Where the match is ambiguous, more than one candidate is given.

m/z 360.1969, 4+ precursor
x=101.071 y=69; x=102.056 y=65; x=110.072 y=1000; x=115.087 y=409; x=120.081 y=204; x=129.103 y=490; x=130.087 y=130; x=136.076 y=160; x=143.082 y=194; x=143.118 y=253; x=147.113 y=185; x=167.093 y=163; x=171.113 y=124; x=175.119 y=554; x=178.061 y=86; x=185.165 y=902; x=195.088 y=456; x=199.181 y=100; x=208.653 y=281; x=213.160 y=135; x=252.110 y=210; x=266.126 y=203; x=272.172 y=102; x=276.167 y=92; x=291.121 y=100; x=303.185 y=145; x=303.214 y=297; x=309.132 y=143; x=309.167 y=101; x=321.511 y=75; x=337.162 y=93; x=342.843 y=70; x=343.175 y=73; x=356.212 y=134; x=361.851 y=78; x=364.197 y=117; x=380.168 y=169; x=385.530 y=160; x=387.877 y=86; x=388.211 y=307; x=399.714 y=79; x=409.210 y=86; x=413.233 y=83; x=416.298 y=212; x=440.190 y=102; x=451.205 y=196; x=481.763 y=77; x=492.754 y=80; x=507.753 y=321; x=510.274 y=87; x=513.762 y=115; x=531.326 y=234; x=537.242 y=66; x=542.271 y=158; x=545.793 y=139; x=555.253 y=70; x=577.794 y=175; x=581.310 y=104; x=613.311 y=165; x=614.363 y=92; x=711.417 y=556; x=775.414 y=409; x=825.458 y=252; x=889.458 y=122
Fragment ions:
y1 +R: 175.119
y2 +K: 303.214
y3 +I: 416.298
y3 2+: 208.653
y4 +D: 531.326
y6 +PM(+15.99): 775.414
y6 2+: 388.211
y7 +N: 889.458
y8 2+ +H: 513.762
y8 3+: 342.843
y9 2+ +G: 542.271
y9 3+: 361.851
y10 2+ +A: 577.794
y10 3+: 385.530
y11 2+ +A: 613.311
y11 3+: 409.210
b2 +LV: 213.160
y5-CH4SO: 614.363
y6-CH4SO: 711.417
y6-CH4SO 2+: 356.212
y7-CH4SO: 825.458
y8-CH4SO 2+: 481.763
y9-CH4SO 2+: 510.274
y10-CH4SO 2+: 545.793
y11-CH4SO 2+: 581.310
a2: 185.165
int AA-CO: 115.087
int AA: 143.082
int VA-CO: 143.118
int GH-CO: 167.093
int VA: 171.113
int GH: 195.088
int HN: 252.110
int AGH: 266.126
int GHN: 309.132
int AAGH: 337.162
int AGHN: 380.168
imm(H): 110.072
y8 3+ isotope: 343.175
Shortlist:
1. LVAAGHNPM(+15.99)DIKR [0.70]
2. LVAAGHNPM(+15.99)DLKR [0.25]
Precursor neutral mass: 1436.758 Da

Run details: The sample was digested using trypsin. Peptides were fragmented with HCD and the spectra were recorded on Q Exactive HF.